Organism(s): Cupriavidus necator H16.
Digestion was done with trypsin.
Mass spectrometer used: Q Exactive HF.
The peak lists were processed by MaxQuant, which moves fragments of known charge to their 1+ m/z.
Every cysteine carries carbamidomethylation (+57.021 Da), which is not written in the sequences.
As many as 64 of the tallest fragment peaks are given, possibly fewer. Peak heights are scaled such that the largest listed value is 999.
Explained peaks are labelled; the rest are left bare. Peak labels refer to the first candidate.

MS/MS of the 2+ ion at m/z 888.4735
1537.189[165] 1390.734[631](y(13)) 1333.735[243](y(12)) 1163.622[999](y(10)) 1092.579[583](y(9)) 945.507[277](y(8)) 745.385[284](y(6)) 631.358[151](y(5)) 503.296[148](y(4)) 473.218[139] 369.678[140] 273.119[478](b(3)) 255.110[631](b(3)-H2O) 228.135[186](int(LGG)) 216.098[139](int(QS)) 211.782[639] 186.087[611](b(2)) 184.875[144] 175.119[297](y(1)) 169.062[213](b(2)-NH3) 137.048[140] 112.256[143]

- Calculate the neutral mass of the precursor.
  In daltons, 1774.932, from (m/z − 1.00728) × 2.

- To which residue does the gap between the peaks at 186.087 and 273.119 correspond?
  The gap comes to 87.032. The residue that fits is serine (S), residue mass 87.032.

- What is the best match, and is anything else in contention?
    GQSLGGLAFTVNQSQLR - 99%

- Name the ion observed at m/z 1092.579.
  Assignment for m/z 1092.579: y(9), i.e. the last 9 residues (FTVNQSQLR), charge 1+.